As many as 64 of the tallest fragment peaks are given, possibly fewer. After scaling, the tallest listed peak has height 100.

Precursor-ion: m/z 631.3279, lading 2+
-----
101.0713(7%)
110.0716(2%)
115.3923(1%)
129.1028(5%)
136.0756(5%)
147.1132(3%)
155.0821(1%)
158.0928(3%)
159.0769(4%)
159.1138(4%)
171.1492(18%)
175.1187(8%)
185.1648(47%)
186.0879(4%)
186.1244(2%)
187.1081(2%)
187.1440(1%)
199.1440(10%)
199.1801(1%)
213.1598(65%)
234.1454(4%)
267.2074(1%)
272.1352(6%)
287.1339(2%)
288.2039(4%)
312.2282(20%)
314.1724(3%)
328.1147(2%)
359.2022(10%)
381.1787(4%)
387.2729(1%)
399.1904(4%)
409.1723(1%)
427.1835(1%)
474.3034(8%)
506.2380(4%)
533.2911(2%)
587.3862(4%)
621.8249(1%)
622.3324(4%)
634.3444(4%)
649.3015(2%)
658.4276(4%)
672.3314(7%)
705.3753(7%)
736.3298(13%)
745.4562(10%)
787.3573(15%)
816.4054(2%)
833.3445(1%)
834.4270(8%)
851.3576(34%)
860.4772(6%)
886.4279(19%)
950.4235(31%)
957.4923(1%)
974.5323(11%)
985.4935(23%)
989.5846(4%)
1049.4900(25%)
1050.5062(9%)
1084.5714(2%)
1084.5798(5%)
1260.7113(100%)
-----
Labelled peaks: {"158.0928": "y1-NH3", "171.1492": "VV-CO internal", "175.1187": "y1", "185.1648": "a2", "199.1440": "VV internal", "213.1598": "b2", "312.2282": "b3", "314.1724": "VVD internal", "359.2022": "y3", "506.2380": "y4", "649.3015": "y5", "672.3314": "y6-CH4SO", "736.3298": "y6", "787.3573": "y7-CH4SO", "833.3445": "y7-H2O", "851.3576": "y7", "886.4279": "y8-CH4SO", "950.4235": "y8", "985.4935": "y9-CH4SO", "1049.4900": "y9"}
First choice: IVVVDSE(me)M(ox)PSR - strong, 90%
Chemical formula: C53H92N14O19S
Share of listed intensity explained: 57%
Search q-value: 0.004
Observed mass: 1260.641 Da

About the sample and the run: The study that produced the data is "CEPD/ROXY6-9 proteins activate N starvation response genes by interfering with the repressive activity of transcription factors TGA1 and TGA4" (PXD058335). The biological source of the sample is Arabidopsis thaliana. Experimental condition: strain: Col-0; material: root; treatment: biotin 150 µM, 1 h; extract: streptavidin pull-down of biotinylated proteins. Proteolysis was carried out with trypsin. Mass spectrometer: Q Exactive HF. The peak lists were processed by MaxQuant, which moves fragments of known charge to their 1+ m/z.